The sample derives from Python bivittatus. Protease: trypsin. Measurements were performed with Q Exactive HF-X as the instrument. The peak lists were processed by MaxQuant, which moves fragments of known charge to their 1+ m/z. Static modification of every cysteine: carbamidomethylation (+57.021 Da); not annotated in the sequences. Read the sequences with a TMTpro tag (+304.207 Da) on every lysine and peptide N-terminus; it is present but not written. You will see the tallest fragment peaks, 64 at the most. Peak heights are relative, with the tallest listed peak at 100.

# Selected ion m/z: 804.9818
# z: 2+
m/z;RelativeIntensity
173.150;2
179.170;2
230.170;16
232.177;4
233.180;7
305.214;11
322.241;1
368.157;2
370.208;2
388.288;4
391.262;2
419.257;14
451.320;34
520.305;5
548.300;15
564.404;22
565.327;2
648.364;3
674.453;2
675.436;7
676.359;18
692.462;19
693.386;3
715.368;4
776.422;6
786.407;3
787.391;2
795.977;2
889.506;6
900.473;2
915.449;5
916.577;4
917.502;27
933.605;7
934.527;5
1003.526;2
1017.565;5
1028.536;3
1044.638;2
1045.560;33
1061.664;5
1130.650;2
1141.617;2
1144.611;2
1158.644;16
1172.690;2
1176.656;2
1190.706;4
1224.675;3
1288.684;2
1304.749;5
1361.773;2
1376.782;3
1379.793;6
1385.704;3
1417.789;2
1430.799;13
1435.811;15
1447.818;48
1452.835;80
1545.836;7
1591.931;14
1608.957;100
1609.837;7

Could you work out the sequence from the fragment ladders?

The precursor at m/z 804.9818, charge 2+, has a neutral mass of 1607.949 Da.

y series, read from the C-terminus, starting from water plus a proton (19.018):
y1 451.320: +432.302 = K(+304.21)
y2 564.404: +113.084 = L/I
y3 692.462: +128.058 = Q
y5 933.605: +241.143 = a mass that would fit L/I + Q
y6 1061.664: +128.059 = Q
y7 1190.706: +129.042 = E
From the last y ion to the whole peptide (MH+): 418.25 = N with the terminal +304.21

The b ladder begins at 1.007 (a proton) and is read from the N-terminus:
b1 419.257: +418.250 = N with the terminal +304.21
b2 548.300: +129.043 = E
b3 676.359: +128.059 = Q
b5 917.502: +241.143 = a mass that would fit L/I + Q
b6 1045.560: +128.058 = Q
b7 1158.644: +113.084 = L/I
From: last b ion; to: whole peptide (MH+ - H2O); difference: 432.30 = K(+304.21)

The steps fix NEQ<241.143>QLK, where a mass stands for residues that they leave open. L stands for leucine or isoleucine, which have the same mass.

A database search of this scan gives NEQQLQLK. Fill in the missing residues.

241.143: QL, 241.143 by calculation
Peptide mass: 1607.949 Da (calculated).

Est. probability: 99%
Explained peaks: [(1608.957, "prec+"), (451.320, "y1+"), (1045.560, "b6+"), (917.502, "b5+"), (564.404, "y2+"), (692.462, "y3+"), (676.359, "b3+"), (1158.644, "b7+"), (548.300, "b2+"), (419.257, "b1+"), (305.214, "intact tag"), (933.605, "y5+"), (675.436, "y3-NH3+"), (889.506, "a5+"), (1017.565, "a6+"), (1061.664, "y6+"), (520.305, "a2+"), (1190.706, "y7+"), (916.577, "y5-NH3+"), (1028.536, "b6-NH3+"), (648.364, "a3+"), (786.407, "b4-H2O+"), (1130.650, "a7+"), (674.453, "y3-H2O+"), (1044.638, "y6-NH3+"), (391.262, "a1+"), (795.977, "prec-H2O++"), (1141.617, "b7-NH3+"), (787.391, "b4-NH3+"), (900.473, "b5-NH3+"), (1172.690, "y7-H2O+"), (370.208, "internal-QQL")]